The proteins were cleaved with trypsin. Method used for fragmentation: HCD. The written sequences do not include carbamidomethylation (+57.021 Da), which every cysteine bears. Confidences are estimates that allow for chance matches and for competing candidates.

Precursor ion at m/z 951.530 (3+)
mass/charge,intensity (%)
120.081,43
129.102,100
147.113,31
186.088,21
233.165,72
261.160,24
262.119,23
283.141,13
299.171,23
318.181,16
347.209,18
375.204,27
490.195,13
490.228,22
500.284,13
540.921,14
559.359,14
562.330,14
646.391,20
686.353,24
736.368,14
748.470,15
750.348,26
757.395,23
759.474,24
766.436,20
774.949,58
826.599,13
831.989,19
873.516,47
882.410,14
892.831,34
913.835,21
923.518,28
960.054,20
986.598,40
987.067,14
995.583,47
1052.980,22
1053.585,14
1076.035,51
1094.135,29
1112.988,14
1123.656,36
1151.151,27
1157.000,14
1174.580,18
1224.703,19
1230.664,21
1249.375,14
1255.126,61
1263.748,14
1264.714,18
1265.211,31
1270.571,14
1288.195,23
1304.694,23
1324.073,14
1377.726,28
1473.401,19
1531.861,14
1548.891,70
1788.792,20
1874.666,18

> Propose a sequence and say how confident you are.
IFGGLDM[+15.9949]LAEKLPNLTHLNLSGNKLK
Match confidence: firm
Other possibilities: none found

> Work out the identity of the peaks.
y1 = 147.113; y5 = 559.359; y6 = 646.391; y7 = 759.474; y8 = 873.516; y9 = 986.598; y10 = 1123.656; y10 2+ = 562.330; y11 = 1224.703; y14 = 1548.891; y14 2+ = 774.949; y17 2+ = 960.054; y18 2+ = 995.583; y25 3+ = 913.835; b2 = 261.160; b3 = 318.181; b4 = 375.204; b7 = 750.348; b12 = 1304.694; y1-H2O = 129.102; y14-NH3 = 1531.861; y14-NH3 2+ = 766.436; y18-NH3 2+ = 987.067; b7-CH4SO = 686.353; b11-NH3 = 1174.580; b24-H2O 2+ = 1288.195; a2 = 233.165; a4 = 347.209; int FGG = 262.119; immonium F = 120.081